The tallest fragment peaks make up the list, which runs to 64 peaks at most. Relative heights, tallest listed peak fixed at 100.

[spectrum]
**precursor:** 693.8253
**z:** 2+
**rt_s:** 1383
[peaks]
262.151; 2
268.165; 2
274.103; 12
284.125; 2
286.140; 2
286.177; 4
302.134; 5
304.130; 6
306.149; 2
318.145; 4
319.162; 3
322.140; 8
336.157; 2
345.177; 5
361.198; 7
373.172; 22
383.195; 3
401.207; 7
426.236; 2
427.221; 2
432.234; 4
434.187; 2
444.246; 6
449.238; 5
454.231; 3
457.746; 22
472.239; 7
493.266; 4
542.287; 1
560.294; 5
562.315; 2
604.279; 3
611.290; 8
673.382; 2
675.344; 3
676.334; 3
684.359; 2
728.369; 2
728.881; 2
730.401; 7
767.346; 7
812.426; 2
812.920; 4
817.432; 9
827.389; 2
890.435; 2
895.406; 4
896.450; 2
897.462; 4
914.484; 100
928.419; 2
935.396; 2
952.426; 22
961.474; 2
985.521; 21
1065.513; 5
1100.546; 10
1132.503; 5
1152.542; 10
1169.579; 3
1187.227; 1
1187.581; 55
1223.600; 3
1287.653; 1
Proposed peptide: YASLGQYNEWR [0.99]
Molecular formula: C63H87N17O19
Error: -0.3 ppm
Bonds covered: 7 of 10
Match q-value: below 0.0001
Protein: Uncharacterized protein (MXAN_4602, Q1D3K3)
Species: Myxococcus xanthus
Neutral mass: 1385.636 Da
Marked peaks: b3-H2O+ (304.130), b3+ (322.140), y2+ (361.198), y4+ (604.279), y5+ (767.346), y6+ (895.406), y7-NH3+ (935.396), y7+ (952.426), y8+ (1065.513), y9+ (1152.542)
Another precursor seems to contribute: VVSDAPSGLQAWR, charge 2, m/z 693.36; its peaks: b3+ (286.177), y3+ (432.234), b5+ (472.239), y4+ (560.294), y5+ (673.382), y6+ (730.401), y7+ (817.432), y8+ (914.484), y9+ (985.521), y10+ (1100.546), y11+ (1187.581)

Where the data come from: Sampled organism(s): Myxococcus xanthus DK 1622. Digest: trypsin. The measurements used Orbitrap Exploris 480 as the mass spectrometer and HCD for fragmentation.